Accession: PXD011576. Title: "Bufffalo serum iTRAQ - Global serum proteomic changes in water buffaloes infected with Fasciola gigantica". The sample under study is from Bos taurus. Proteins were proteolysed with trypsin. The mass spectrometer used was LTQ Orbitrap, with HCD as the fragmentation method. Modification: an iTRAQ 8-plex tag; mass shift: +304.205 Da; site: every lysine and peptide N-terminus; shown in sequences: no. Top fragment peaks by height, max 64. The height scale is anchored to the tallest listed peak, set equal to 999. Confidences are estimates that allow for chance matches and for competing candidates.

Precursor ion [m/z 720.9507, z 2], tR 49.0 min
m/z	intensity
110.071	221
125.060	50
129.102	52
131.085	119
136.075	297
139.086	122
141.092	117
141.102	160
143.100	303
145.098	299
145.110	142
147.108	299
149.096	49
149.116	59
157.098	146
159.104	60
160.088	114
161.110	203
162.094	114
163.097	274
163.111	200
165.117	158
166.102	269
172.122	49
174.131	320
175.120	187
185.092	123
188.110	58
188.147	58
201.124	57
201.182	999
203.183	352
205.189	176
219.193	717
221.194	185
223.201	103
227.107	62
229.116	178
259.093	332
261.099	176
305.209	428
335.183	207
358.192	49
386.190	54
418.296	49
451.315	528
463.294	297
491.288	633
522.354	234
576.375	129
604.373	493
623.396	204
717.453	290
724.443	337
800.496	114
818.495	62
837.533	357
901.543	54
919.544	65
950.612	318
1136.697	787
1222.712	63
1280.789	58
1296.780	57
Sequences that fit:
  WLLTTAK (prob. 99%)
Modifications: only the fixed ones; Mass error: -6.5 ppm; Protein match: Haptoglobin (HP, Q2TBU0); Protein's organism: Bos taurus; Precursor neutral mass: 1439.887 Da; Order not shown by the fragments: none
Matched peaks:
110.071	221	?
125.060	50	?
129.102	52	?
131.085	119	?
136.075	297	?
139.086	122	?
141.092	117	?
141.102	160	?
143.100	303	?
145.098	299	?
145.110	142	?
147.108	299	?
149.096	49	?
149.116	59	?
157.098	146	?
159.104	60	?
160.088	114	?
161.110	203	?
162.094	114	?
163.097	274	?
163.111	200	?
165.117	158	?
166.102	269	?
172.122	49	?
174.131	320	?
175.120	187	?
185.092	123	?
188.110	58	?
188.147	58	?
201.124	57	?
201.182	999	?
203.183	352	?
205.189	176	?
219.193	717	?
221.194	185	?
223.201	103	?
227.107	62	?
229.116	178	?
259.093	332	?
261.099	176	?
305.209	428	cleaved tag
335.183	207	?
358.192	49	?
386.190	54	?
418.296	49	?
451.315	528	y1
463.294	297	a1
491.288	633	b1
522.354	234	y2
576.375	129	a2
604.373	493	b2
623.396	204	y3
717.453	290	b3
724.443	337	y4
800.496	114	b4-H2O
818.495	62	b4
837.533	357	y5
901.543	54	b5-H2O
919.544	65	b5
950.612	318	y6
1136.697	787	?
1222.712	63	?
1280.789	58	?
1296.780	57	?